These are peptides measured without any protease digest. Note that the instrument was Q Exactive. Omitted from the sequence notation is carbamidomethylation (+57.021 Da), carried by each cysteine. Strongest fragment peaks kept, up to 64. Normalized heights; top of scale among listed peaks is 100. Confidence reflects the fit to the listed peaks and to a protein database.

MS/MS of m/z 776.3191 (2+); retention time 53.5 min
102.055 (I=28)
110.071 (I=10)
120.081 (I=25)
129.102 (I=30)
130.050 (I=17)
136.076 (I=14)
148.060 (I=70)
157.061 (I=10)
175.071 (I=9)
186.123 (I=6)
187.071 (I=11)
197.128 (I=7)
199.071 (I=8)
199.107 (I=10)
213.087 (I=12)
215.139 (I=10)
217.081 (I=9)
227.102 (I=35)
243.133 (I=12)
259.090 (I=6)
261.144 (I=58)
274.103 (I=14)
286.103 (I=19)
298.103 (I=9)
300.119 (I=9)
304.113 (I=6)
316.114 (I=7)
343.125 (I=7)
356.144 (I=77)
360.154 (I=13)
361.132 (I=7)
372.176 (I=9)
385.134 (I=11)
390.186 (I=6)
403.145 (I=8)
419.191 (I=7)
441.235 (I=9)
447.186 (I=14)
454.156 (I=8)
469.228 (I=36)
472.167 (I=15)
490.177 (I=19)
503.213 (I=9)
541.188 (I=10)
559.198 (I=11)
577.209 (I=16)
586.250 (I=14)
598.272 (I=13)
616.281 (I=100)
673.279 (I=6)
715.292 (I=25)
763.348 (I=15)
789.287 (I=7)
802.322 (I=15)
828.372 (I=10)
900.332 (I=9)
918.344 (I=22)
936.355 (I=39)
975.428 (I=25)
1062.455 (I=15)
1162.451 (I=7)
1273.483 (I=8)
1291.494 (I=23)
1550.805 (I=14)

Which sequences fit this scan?
- SSEGESPDFPEELE	99%

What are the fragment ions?
616.28 y5 | 356.14 internal PEE | 148.06 y1 | 261.14 y2 | 936.36 b9 | 469.23 internal PEEL | 227.10 internal PE | 102.06 imm E | 975.43 y8 | 715.29 internal PDFPEE | 120.08 imm F | 1291.49 b12 | 918.34 b9-H2O | 490.18 b5 | 286.10 b3-H2O | 130.05 y1-H2O | 577.21 b6 | 763.35 y6 | 472.17 b5-H2O | 1062.46 y9 | 274.10 internal SEG | 447.19 internal SPDF | 586.25 internal PDFPE | 360.15 internal PDF | 598.27 y5-H2O | 243.13 y2-H2O | 213.09 internal PD | 187.07 internal EG | 559.20 b6-H2O | 157.06 b2-H2O | 199.11 internal PE-CO | 372.18 y3-H2O | 298.10 internal EGE-H2O | 217.08 internal SE | 175.07 b2 | 503.21 internal FPEE | 300.12 internal SPD | 1273.48 b12-H2O | 199.07 internal SE-H2O | 403.15 internal SEGE | 1162.45 b11 | 789.29 b8 | 316.11 internal EGE | 361.13 b4 | 343.13 b4-H2O | 259.09 internal EE | 304.11 b3 | 390.19 y3